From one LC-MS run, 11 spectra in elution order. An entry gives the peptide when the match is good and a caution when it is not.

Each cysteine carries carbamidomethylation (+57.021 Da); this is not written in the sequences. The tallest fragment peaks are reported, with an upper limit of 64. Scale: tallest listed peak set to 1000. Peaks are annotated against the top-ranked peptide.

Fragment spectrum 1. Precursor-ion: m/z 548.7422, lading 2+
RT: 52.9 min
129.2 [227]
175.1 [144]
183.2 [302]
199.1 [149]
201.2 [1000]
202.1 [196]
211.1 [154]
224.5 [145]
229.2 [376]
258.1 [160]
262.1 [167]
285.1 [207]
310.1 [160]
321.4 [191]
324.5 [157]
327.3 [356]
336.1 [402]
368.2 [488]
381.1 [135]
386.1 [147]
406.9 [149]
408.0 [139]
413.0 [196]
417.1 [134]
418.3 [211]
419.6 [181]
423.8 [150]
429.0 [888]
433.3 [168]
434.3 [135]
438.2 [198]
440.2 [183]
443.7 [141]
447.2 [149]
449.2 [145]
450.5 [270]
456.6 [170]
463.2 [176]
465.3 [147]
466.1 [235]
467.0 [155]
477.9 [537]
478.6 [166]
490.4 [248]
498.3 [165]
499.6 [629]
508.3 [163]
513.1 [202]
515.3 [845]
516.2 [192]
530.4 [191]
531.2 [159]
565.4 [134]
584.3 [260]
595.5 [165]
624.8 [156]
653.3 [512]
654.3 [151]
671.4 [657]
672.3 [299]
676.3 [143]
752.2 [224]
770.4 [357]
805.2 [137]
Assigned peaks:
| m/z | ion |
|---|---|
| 175.1 | y1 +R |
| 418.3 | y3 +EN |
| 515.3 | y4 +P |
| 229.2 | b2 +EV |
| 584.3 | y5-H3PO4 |
| 671.4 | y6-H3PO4 |
| 336.1 | y6-H3PO4²⁺ |
| 770.4 | y7-H3PO4 |
| 211.1 | b2-H2O |
| 310.1 | b3-H2O |
| 201.2 | a2 |
| 499.6 | prec-H3PO4²⁺ |
| 516.2 | y4 isotope |
| 672.3 | y6-H3PO4 isotope |
Suggested sequence: EVVSS[+79.9663]PENR
Match confidence: 90%
Lower-ranked matches: EVVS[+79.9663]SPENR, 10%
Too few site-determining ions to place the modification firmly.
Formula: C41H70N13O20P | Explained intensity: 35% | Protein: GTPase-activating protein GYP5 (GYP5, Q12344)

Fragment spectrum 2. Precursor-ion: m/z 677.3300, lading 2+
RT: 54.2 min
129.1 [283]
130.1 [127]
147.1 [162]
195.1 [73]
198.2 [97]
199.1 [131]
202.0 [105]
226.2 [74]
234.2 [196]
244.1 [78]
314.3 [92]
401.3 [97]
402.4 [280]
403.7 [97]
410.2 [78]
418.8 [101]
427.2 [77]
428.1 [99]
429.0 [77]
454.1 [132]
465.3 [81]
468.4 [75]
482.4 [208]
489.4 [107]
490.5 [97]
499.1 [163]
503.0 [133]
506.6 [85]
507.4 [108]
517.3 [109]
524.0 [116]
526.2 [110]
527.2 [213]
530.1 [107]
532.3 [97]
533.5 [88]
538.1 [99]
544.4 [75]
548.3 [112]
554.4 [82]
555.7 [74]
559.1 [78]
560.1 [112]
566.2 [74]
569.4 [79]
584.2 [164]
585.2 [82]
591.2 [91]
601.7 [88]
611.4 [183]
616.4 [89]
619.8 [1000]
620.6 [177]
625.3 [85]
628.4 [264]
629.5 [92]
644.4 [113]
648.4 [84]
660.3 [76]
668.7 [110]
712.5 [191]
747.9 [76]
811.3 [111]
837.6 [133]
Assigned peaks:
| m/z | ion |
|---|---|
| 147.1 | y1 +K |
| 234.2 | y2 +S |
| 402.4 | y4 +PA |
| 569.4 | y5 +S[+79.9663] |
| 244.1 | b2 +QD |
| 544.4 | b5 +SNV |
| 129.1 | y1-H2O |
| 712.5 | y7-H3PO4 |
| 226.2 | b2-H2O |
| 427.2 | b4-H2O |
| 428.1 | b4-NH3 |
| 526.2 | b5-H2O |
| 527.2 | b5-NH3 |
| 628.4 | prec-H3PO4²⁺ |
| 668.7 | prec-H2O²⁺ |
Suggested sequence: QDSNVKLS[+79.9663]PASK
Match confidence: 95%
Lower-ranked matches: nothing close
Formula: C53H93N16O23P | Explained intensity: 27% | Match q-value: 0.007 | Protein: Rho-type GTPase-activating protein 1 (RGA1, P39083)

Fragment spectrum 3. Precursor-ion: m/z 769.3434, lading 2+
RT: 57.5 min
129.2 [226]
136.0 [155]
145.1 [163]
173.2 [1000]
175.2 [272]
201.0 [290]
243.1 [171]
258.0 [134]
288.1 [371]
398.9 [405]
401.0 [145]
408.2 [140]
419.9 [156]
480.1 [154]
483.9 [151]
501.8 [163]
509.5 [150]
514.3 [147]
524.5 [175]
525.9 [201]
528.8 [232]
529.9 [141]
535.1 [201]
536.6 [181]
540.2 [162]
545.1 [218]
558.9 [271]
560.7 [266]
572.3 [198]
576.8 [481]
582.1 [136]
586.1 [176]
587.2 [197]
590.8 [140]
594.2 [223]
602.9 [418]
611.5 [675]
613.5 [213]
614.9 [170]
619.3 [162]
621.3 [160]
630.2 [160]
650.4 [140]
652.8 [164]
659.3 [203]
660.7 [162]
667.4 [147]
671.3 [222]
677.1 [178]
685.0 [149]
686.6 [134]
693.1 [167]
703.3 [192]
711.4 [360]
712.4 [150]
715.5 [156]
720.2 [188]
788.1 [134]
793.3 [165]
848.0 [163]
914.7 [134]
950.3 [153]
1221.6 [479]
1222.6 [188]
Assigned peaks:
| m/z | ion |
|---|---|
| 175.2 | y1 +R |
| 545.1 | y4 +QEL |
| 659.3 | y5 +N |
| 398.9 | y6²⁺ +H |
| 201.0 | b2 +SL |
| 173.2 | a2 |
| 288.1 | y2 or b3 |
| 576.8 | b11-H3PO4²⁺ or y10-H3PO4²⁺ |
Suggested sequence: SLSST[+79.9663]GEHNQELR
Match confidence: 55%
Lower-ranked matches: SLSS[+79.9663]TGEHNQELR, 30%; SLS[+79.9663]STGEHNQELR, 10%
Too few site-determining ions to place the modification firmly.
Protein: Nitrogen permease regulator 3 (NPR3, P38742)

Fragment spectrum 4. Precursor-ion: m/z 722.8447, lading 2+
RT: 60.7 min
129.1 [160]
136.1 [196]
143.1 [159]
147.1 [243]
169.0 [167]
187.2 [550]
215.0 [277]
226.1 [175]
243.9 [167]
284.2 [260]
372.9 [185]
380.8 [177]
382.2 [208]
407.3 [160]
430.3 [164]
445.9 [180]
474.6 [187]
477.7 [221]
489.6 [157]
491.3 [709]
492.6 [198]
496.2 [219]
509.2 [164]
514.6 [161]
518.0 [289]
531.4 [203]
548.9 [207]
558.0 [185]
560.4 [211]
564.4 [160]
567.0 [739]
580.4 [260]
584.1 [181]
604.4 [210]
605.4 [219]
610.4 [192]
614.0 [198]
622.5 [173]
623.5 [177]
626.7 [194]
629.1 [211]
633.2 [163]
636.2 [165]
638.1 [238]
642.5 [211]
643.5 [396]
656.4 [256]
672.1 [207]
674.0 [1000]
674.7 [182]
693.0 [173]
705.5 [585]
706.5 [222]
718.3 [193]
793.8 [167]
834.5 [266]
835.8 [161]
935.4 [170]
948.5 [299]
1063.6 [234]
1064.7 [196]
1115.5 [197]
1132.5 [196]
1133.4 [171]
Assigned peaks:
| m/z | ion |
|---|---|
| 147.1 | y1 +K |
| 491.3 | y4 +TSR |
| 604.4 | y5 +I |
| 705.5 | y6 +T |
| 834.5 | y7 +E |
| 948.5 | y8 +N |
| 1063.6 | y9 +D |
| 215.0 | b2 +TL |
| 382.2 | b3 +S[+79.9663] |
| 129.1 | y1-H2O |
| 1132.5 | y10-H3PO4 |
| 567.0 | y10-H3PO4²⁺ |
| 623.5 | y11-H3PO4²⁺ |
| 284.2 | b3-H3PO4 |
| 187.2 | a2 |
| 674.0 | prec-H3PO4²⁺ |
| 706.5 | y6 isotope |
| 1064.7 | y9 isotope |
| 1133.4 | y10-H3PO4 isotope |
Suggested sequence: TLS[+79.9663]DNETITSRK
Match confidence: 99%
Lower-ranked matches: nothing close
Formula: C55H98N17O26P | Explained intensity: 43% | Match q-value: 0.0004 | Protein: Arrestin-related trafficking adapter 3 (ALY2, P47029)

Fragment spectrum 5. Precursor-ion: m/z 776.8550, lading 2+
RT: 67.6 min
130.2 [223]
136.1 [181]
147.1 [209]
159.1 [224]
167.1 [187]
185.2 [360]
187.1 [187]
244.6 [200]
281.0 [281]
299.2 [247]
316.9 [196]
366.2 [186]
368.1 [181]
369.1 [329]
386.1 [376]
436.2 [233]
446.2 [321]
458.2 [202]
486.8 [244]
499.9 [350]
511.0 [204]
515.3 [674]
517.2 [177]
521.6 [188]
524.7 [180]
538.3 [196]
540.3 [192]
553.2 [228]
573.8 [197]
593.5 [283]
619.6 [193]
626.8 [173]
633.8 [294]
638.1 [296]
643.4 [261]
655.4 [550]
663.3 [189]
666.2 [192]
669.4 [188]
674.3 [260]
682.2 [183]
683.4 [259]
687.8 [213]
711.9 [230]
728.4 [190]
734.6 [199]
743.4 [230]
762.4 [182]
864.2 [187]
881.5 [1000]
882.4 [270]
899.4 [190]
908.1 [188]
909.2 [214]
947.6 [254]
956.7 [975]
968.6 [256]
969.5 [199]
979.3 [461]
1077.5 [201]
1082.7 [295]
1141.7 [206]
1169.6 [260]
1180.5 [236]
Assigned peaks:
| m/z | ion |
|---|---|
| 147.1 | y1 +K |
| 515.3 | y5 |
| 682.2 | y6 +S[+79.9663] |
| 979.3 | y9 +PEA |
| 1180.5 | y11 +NS |
| 655.4 | y7-H3PO4 |
| 881.5 | y9-H3PO4 |
| 968.6 | y10-H3PO4 |
| 1082.7 | y11-H3PO4 |
| 1169.6 | y12-H3PO4 |
| 969.5 | y10-H3PO4 isotope |
Suggested sequence: TSPSNSPEAS[+79.9663]PSLAK
Match confidence: 98%
Lower-ranked matches: nothing close
Formula: C61H102N17O28P | Explained intensity: 25% | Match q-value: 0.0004 | Protein: E3 ubiquitin-protein ligase UBR1 (UBR1, P19812)

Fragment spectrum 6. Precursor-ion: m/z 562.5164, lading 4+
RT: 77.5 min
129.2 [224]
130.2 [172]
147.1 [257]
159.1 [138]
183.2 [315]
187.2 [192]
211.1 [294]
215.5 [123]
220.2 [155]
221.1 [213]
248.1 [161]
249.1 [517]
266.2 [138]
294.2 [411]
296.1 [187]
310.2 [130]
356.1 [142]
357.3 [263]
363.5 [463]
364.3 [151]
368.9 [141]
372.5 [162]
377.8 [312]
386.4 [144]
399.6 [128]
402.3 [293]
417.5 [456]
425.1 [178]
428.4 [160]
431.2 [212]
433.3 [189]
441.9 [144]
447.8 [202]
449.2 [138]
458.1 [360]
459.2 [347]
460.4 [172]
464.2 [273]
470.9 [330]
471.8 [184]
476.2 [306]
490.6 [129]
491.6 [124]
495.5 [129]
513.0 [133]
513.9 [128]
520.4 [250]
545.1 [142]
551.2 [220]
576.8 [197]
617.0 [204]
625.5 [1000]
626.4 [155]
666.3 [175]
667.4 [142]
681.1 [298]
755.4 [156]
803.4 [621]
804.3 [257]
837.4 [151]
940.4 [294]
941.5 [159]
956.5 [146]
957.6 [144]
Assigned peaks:
| m/z | ion |
|---|---|
| 147.1 | y1 +K |
| 294.2 | y2 +F |
| 551.2 | y5 +AGE |
| 666.3 | y6 +D |
| 803.4 | y7 +H |
| 402.3 | y7²⁺ |
| 940.4 | y8 +H |
| 470.9 | y8²⁺ |
| 520.4 | y9²⁺ +V |
| 576.8 | y10²⁺ +L |
| 625.5 | y11²⁺ +P |
| 417.5 | y11³⁺ |
| 266.2 | b2 +QH |
| 476.2 | b4 +PL |
| 129.2 | y1-H2O |
| 248.1 | b2-H2O |
| 249.1 | b2-NH3 |
| 386.4 | b7-H3PO4²⁺ |
| 804.3 | y7 isotope |
| 941.5 | y8 isotope |
Suggested sequence: QHPLPS[+79.9663]EEPLVHHDAGEFK
Match confidence: 99%
Lower-ranked matches: nothing close
Formula: C97H144N27O33P | Explained intensity: 43% | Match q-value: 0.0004 | Protein: Pre-mRNA-splicing factor ATP-dependent RNA helicase PRP43 (PRP43, P53131)

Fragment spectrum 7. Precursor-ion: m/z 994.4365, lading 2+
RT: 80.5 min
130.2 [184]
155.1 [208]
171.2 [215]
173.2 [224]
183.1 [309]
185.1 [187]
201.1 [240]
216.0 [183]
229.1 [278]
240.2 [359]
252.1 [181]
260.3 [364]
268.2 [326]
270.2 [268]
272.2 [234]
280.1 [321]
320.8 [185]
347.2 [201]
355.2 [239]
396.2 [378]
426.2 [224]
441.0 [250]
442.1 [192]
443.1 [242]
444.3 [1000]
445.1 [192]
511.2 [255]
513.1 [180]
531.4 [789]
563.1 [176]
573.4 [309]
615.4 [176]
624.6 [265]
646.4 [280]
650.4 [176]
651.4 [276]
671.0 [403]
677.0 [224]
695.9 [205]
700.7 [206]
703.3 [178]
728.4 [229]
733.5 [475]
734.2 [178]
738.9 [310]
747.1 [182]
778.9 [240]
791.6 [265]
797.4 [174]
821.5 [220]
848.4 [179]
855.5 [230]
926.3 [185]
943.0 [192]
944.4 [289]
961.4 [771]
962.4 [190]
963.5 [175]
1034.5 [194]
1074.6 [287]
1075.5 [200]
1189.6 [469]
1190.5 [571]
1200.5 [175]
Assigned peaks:
| m/z | ion |
|---|---|
| 531.4 | y5 |
| 646.4 | y6 +D |
| 733.5 | y7 +S |
| 961.4 | y9 +NN |
| 1074.6 | y10 +L |
| 1189.6 | y11 +D |
| 201.1 | b2 +LS |
| 130.2 | y1-NH3 |
| 944.4 | y9-NH3 |
| 183.1 | b2-H2O |
| 270.2 | b3-H2O |
| 573.4 | b6-H3PO4 |
| 173.2 | a2 |
| 260.3 | y2 or a3 |
| 347.2 | y3 or a4 |
| 444.3 | b5-H3PO4 or y4 |
| 962.4 | y9 isotope |
| 1075.5 | y10 isotope |
Suggested sequence: LSSSS[+79.9663]EQDLNNSDSPSIK
Match confidence: 40%
Lower-ranked matches: LSS[+79.9663]SSEQDLNNSDSPSIK, 30%; LSSS[+79.9663]SEQDLNNSDSPSIK, 15%; LS[+79.9663]SSSEQDLNNSDSPSIK, 10%
Too few site-determining ions to place the modification firmly.
Protein: CCR4-NOT transcriptional complex subunit CAF120 (CAF120, P53836)

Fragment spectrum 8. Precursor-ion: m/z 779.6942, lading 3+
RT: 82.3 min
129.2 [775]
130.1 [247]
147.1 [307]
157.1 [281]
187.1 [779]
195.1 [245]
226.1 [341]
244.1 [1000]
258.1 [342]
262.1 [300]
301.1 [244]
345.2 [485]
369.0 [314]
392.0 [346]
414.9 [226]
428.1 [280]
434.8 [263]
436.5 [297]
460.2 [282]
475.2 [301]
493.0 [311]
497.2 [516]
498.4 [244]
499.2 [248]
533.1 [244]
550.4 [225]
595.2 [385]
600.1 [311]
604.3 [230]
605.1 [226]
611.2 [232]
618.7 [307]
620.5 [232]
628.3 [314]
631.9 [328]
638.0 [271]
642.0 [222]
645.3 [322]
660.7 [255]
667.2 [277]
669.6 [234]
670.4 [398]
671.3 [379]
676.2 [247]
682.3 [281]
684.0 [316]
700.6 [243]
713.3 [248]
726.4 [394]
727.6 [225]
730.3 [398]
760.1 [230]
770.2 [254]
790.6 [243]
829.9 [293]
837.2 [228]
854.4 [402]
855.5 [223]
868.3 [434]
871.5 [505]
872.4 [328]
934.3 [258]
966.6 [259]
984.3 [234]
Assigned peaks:
| m/z | ion |
|---|---|
| 147.1 | y1 +K |
| 244.1 | y2 +P |
| 345.2 | y3 +T |
| 460.2 | y4 +D |
| 670.4 | y6 +PL |
| 642.0 | y11²⁺ |
| 499.2 | b4 |
| 628.3 | b5 +E |
| 493.0 | b8²⁺ +ENL |
| 434.8 | y8-H3PO4²⁺ |
| 611.2 | b5-NH3 |
| 854.4 | b7-NH3 |
| 966.6 | b8-H2O or y8 |
| 984.3 | y17²⁺ or b8 |
Suggested sequence: KIQEEENLANSDDT[+79.9663]PLDTPK
Match confidence: 90%
Lower-ranked matches: KIQEEENLANS[+79.9663]DDTPLDTPK, 10%
Too few site-determining ions to place the modification firmly.
Formula: C94H154N25O42P | Explained intensity: 24% | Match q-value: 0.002 | Protein: Protein NUD1 (NUD1, P32336)

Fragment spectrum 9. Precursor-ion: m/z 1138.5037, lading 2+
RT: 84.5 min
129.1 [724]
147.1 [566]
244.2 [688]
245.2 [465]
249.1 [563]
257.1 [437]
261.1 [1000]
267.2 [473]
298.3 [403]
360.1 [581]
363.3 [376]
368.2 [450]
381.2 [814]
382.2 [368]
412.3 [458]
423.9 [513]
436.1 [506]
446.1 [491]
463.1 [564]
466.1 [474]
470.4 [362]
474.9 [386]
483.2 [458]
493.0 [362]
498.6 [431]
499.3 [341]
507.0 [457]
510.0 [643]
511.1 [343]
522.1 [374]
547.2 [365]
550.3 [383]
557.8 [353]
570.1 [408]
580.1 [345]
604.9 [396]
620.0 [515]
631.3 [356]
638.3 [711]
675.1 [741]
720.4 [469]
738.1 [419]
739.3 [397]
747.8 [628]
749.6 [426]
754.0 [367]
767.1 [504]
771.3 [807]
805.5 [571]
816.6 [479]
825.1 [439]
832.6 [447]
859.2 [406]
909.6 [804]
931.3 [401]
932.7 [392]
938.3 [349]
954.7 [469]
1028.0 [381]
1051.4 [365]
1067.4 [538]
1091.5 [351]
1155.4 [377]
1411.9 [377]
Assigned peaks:
| m/z | ion |
|---|---|
| 147.1 | y1 +K |
| 261.1 | y2 +N |
| 360.1 | y3 +V |
| 771.3 | y7 |
| 1051.4 | y9 +IS[+79.9663] |
| 244.2 | b2 +NE |
| 381.2 | b3 +H |
| 510.0 | b4 +E |
| 638.3 | b6 +GA |
| 767.1 | b7 +E |
| 1067.4 | b10 +GNE |
| 129.1 | y1-H2O |
| 938.3 | y8 or b9 |
Suggested sequence: NEHEGAEGNESAIS[+79.9663]PSNLVNK
Match confidence: 65%
Lower-ranked matches: NEHEGAEGNES[+79.9663]AISPSNLVNK, 30%
Too few site-determining ions to place the modification firmly.
Protein: Altered inheritance of mitochondria protein 21 (AIM21, P40563)

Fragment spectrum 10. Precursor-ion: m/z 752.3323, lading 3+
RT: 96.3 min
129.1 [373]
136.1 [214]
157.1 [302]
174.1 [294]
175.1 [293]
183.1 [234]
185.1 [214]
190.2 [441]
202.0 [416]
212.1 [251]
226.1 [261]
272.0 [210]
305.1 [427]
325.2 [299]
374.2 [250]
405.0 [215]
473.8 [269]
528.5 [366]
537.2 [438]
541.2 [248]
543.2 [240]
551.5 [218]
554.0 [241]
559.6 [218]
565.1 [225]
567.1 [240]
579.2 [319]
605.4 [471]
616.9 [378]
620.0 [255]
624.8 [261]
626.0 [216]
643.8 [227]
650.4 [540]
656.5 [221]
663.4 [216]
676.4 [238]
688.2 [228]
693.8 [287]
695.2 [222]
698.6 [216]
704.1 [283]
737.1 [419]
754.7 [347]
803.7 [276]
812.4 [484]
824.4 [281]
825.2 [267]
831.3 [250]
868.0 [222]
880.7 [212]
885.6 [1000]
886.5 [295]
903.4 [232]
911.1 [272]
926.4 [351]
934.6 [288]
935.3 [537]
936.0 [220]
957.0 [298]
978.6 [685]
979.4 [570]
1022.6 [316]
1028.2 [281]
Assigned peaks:
| m/z | ion |
|---|---|
| 175.1 | y1 +R |
| 374.2 | y3 +AQ |
| 537.2 | y4 +Y |
| 650.4 | y5 +L |
| 824.4 | y7 +SS |
| 934.6 | y15²⁺ |
| 656.5 | y16³⁺ +V |
| 202.0 | b2 +NS |
| 935.3 | b8 |
| 157.1 | y1-H2O |
| 676.4 | y12-H3PO4²⁺ |
| 885.6 | y15-H3PO4²⁺ |
| 978.6 | y17-H3PO4²⁺ |
| 174.1 | a2 |
| 803.7 | b14²⁺ or y13²⁺ |
| 136.1 | imm(Y) |
Suggested sequence: NSSVFDREVS[+79.9663]DDSSLYAQR
Match confidence: 70%
Lower-ranked matches: NSSVFDREVSDDS[+79.9663]SLYAQR, 25%
Too few site-determining ions to place the modification firmly.
Protein: Putative transcriptional regulatory protein YJL206C (YJL206C, P39529)

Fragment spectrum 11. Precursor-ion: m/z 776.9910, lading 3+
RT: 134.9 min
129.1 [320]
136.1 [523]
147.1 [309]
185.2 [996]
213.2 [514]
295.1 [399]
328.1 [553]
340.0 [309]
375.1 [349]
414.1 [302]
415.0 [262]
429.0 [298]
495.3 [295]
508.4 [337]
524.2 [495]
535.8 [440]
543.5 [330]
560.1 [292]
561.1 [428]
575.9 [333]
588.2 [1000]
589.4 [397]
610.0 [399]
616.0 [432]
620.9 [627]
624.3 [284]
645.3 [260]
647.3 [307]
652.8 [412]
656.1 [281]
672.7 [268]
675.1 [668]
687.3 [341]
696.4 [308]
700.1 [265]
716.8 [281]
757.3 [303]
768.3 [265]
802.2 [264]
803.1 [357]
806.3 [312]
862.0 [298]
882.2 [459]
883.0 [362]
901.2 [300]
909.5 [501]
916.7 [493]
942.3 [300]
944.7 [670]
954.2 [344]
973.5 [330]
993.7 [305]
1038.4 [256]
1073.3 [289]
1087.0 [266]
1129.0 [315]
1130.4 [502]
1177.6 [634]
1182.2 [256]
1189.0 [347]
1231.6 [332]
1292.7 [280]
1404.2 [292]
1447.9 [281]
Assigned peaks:
| m/z | ion |
|---|---|
| 147.1 | y1 +K |
| 687.3 | y5 |
| 973.5 | y8 +GDN |
| 616.0 | y10²⁺ +EQ |
| 213.2 | b2 +IV |
| 328.1 | b3 +D |
| 645.3 | b6 +PYG |
| 944.7 | b17²⁺ |
| 129.1 | y1-H2O |
| 1130.4 | b11-H3PO4 |
| 185.2 | a2 |
| 560.1 | a5 |
| 588.2 | y4 or b5 |
| 136.1 | imm(Y) |
Suggested sequence: IVDPYGGS[+79.9663]DDEQGDNVFM[+15.9949]FK
Match confidence: 80%
Lower-ranked matches: IVDPY[+79.9663]GGSDDEQGDNVFM[+15.9949]FK, 15%
Too few site-determining ions to place the modification firmly.
Protein: U3 small nucleolar RNA-associated protein 14 (UTP14, Q04500)

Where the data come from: The sample analysed here came from Saccharomyces cerevisiae. The protease used was trypsin. The instrument was Orbitrap Fusion Lumos. Low-resolution MS/MS; allow 0.5 m/z on fragment masses.